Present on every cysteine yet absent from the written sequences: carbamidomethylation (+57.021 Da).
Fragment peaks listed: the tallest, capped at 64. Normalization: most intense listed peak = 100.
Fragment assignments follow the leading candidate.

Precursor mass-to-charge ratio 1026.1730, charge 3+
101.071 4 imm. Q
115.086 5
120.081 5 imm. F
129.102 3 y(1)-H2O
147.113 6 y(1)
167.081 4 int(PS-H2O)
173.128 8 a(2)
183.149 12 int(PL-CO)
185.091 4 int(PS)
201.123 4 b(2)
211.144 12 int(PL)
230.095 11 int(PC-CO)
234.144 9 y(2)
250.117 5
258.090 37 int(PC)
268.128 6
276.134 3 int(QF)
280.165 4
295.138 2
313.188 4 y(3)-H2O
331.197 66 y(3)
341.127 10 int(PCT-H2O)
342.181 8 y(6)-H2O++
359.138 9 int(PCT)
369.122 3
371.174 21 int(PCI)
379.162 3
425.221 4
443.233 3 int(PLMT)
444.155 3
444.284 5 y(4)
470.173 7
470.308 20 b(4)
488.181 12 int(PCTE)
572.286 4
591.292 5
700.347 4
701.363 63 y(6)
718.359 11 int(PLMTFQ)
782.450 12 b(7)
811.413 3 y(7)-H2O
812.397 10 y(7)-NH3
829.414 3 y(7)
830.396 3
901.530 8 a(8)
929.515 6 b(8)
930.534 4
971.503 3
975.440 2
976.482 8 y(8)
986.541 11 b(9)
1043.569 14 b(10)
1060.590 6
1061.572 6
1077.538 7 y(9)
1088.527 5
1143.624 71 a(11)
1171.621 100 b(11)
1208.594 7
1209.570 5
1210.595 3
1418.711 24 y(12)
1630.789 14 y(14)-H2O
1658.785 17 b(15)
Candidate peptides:
1. SILRPSQFGGQPCTEPLMTFQPCIPSK, 0.99
PTMs: only the fixed ones | Formula: C135H214N36O40S3 | Theoretical neutral mass: 3075.4980 Da | Precursor mass error: -0.3 ppm | Explained intensity: 87% | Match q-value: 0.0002 | Observed mass: 3075.497 Da | Residues whose order the peaks leave open: S1-I2, L3-R4, P5-Q7, P12-E15, P16-M18, P22-C23

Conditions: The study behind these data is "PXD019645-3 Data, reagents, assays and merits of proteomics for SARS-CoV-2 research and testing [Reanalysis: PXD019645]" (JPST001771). Conditions of this sample: material: cells. Enzyme used for proteolysis: trypsin. MS/MS acquired on Orbitrap Fusion Lumos.